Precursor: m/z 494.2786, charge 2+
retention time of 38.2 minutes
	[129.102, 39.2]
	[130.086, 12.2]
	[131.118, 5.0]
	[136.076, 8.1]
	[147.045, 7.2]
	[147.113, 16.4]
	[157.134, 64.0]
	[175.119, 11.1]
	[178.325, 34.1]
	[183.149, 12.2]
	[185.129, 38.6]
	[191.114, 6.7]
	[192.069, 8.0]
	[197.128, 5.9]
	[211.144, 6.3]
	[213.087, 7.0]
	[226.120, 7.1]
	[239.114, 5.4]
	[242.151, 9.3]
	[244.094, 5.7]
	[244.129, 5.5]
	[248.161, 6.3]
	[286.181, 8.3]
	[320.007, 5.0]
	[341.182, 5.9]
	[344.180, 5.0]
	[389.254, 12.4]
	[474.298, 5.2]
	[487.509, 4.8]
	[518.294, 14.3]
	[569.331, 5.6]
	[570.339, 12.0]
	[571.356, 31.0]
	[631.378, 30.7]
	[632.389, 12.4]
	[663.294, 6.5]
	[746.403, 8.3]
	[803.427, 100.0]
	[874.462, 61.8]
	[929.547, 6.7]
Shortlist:
- LAGDLETLR, confident, 99%
Molecular formula: C42H74N12O15
Precursor error: +3.0 ppm
Bonds covered: 7 of 8
Matched peaks: 157.134 [a2], 175.119 [y1], 185.129 [b2], 242.151 [b3], 244.094 [AGD internal], 344.180 [LET internal], 389.254 [y3], 518.294 [y4], 631.378 [y5], 746.403 [y6], 803.427 [y7], 874.462 [y8]

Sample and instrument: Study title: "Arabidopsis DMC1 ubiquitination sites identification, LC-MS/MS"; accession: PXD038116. The study asks how the meiotic recombinase DMC1 of Arabidopsis is ubiquitinated and degraded. Recombinant DMC1 expressed in and purified from E. coli was ubiquitinated in vitro and analysed by LC-MS/MS to map ubiquitinated lysines. The sample: organism: Arabidopsis thaliana; material: recombinant DMC1 protein purified from Escherichia coli; treatment: in vitro ubiquitination assay. Cleaved with trypsin. Spectra from Orbitrap Fusion Lumos.